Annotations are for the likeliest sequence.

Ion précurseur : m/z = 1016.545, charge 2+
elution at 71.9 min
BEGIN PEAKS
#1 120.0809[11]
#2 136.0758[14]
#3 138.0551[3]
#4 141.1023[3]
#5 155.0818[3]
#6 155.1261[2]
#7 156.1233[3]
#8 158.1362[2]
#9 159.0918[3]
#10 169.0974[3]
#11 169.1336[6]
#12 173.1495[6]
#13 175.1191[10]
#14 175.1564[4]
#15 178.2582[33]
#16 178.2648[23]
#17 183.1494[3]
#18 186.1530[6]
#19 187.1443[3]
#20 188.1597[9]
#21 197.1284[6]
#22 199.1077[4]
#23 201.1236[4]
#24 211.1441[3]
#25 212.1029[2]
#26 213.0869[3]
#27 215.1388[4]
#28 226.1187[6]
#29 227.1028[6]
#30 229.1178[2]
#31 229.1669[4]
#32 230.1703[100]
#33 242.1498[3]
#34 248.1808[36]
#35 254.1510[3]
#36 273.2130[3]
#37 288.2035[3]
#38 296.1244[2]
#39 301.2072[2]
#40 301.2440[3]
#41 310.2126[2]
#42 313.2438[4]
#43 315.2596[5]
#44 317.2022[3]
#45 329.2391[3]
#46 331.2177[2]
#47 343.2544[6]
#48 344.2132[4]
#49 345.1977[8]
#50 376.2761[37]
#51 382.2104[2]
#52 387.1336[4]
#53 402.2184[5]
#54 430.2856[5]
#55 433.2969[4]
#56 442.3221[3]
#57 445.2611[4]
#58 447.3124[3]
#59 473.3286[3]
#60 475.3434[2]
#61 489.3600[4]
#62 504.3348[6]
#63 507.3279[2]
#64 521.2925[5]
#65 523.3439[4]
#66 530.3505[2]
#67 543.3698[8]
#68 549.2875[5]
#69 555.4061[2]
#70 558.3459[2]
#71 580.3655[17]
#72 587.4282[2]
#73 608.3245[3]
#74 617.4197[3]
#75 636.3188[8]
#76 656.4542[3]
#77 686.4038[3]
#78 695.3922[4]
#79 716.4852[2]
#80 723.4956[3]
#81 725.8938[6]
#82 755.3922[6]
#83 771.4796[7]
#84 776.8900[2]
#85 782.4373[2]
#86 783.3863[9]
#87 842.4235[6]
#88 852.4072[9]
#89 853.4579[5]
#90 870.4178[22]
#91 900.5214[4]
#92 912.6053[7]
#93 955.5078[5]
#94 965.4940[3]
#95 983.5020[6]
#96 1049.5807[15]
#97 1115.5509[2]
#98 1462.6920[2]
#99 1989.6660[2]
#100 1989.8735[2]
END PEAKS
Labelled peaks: {"y1": 376.2761, "y2": 523.3439, "y3": 580.3655, "y4": 695.3922, "y6": 853.4579, "y8": 1049.5807, "b1": 345.1977, "b2": 402.2184, "b3": 549.2875, "b4": 636.3188, "b5": 783.3863, "b6": 870.4178, "b7": 983.5020, "b6-H2O": 852.4072, "b7-H2O": 965.4940, "a1": 317.2022, "a3": 521.2925, "a4": 608.3245, "a5": 755.3922, "a6": 842.4235, "a7": 955.5078, "int. IPV": 310.2126, "imm. F": 120.0809, "cleaved tag": 230.1703}
Possible peptides:
1. (+229.16)-DGFSFSIPVSADGFK(+229.16) [0.99]
Intensity explained: 44%; Measured neutral mass: 2031.075 Da; Order not shown by the fragments: P8-V9, S10-A11

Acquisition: Origin (species): Cricetulus griseus. The digesting enzyme was trypsin. MS2 spectra: HCD, acquired on Orbitrap Fusion Lumos.